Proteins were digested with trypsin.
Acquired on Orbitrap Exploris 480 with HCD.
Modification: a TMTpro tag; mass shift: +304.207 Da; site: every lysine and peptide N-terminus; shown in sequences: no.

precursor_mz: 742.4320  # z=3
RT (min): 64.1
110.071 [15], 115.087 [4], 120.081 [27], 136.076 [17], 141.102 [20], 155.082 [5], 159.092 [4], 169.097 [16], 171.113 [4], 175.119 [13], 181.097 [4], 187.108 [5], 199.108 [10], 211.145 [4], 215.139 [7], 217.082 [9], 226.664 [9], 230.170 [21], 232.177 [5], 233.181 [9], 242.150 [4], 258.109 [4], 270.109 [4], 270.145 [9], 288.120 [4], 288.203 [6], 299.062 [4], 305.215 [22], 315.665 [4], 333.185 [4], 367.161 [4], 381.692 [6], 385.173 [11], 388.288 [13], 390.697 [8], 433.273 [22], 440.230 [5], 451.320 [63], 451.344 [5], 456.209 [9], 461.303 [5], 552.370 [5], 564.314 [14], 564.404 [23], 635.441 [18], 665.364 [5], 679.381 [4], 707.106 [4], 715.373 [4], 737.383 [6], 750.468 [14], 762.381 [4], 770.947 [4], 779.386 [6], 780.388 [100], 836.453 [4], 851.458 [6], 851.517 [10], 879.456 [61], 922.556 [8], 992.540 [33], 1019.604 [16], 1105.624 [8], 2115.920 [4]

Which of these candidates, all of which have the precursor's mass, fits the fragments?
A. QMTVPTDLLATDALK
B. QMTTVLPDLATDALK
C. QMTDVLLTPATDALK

C

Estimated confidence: 0.99
What each peak is: int(PA-CO) at 141.10; int(PA) at 169.10; int(TP-CO) at 171.11; int(TP-H2O) at 181.10; int(TP) at 199.11; int(LT) at 215.14; int(TD) at 217.08; int(ATD-H2O) at 270.11; int(TPA) at 270.15; int(ATD) at 288.12; whole tag at 305.22; int(PATD) at 385.17; b1 at 433.27; y1 at 451.32; int(PATDA) at 456.21; b2 at 564.31; y2 at 564.40; y3 at 635.44; b3 at 665.36; y4 at 750.47; b4-H2O at 762.38; b4 at 780.39; a5 at 851.46; y5 at 851.52; b5 at 879.46; y6 at 922.56; b6 at 992.54; y7 at 1019.60; b7 at 1105.62